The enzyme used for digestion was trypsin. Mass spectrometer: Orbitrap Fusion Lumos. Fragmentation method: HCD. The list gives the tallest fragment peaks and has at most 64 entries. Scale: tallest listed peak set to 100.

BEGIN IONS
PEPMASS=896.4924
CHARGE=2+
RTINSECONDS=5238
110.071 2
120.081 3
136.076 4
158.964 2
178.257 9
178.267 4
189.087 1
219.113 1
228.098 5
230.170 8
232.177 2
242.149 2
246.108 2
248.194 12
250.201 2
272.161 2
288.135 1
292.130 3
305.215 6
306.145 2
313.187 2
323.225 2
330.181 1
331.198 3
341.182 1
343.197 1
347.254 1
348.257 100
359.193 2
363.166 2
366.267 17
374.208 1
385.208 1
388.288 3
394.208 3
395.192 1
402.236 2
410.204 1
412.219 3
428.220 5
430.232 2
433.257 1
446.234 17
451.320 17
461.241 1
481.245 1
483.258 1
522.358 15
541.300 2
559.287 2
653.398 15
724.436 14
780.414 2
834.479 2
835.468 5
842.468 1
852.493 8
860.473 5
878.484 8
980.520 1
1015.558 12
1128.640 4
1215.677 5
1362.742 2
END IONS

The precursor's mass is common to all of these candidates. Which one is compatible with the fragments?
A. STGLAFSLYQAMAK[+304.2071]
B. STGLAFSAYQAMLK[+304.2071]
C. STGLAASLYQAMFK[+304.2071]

A, namely STGLAFSLYQAMAK[+304.2071].

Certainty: fairly high
Assignments: 120.081 imm F; 136.076 imm Y; 189.087 b2; 228.098 b3-H2O; 242.149 int(GLA); 246.108 b3; 272.161 int(TGL); 288.135 int(AFS-H2O); 305.215 tag ion; 306.145 int(AFS); 331.198 a4; 341.182 b4-H2O; 343.197 int(TGLA); 359.193 b4; 363.166 int(YQA); 402.236 a5; 412.219 b5-H2O; 430.232 b5; 451.320 y1; 522.358 y2; 559.287 b6-H2O; 653.398 y3; 724.436 y4; 835.468 y5-NH3; 852.493 y5; 1015.558 y6; 1128.640 y7; 1215.677 y8; 1362.742 y9